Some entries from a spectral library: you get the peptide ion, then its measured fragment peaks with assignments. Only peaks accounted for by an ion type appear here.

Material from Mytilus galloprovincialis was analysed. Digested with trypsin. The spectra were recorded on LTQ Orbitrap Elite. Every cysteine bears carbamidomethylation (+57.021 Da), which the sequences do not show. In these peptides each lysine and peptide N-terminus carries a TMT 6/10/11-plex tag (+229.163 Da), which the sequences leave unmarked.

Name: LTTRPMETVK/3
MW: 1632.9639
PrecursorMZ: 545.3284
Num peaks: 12
112.09 5 imm R-NH3
230.17 100 cleaved tag
315.26 12 a1+
343.25 14 b1+
376.28 46 y1+
444.30 12 b2+
475.34 11 y2+
576.39 25 y3+
684.42 32 b4-NH3+
705.43 17 y4+
836.47 12 y5+
933.53 72 y6+
Match probability: 99%

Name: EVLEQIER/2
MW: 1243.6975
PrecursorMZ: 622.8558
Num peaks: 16
101.07 13 imm Q
102.06 22 imm E
175.12 78 y1+
230.17 38 cleaved tag
331.22 13 a1+
359.21 36 b1+
371.19 9 internal LEQ
458.28 47 b2+
543.37 18 a3+
545.30 30 y4+
571.37 59 b3+
672.41 21 a4+
700.41 100 b4+
787.43 26 y6+
828.47 81 b5+
886.50 49 y7+
Match probability: 99%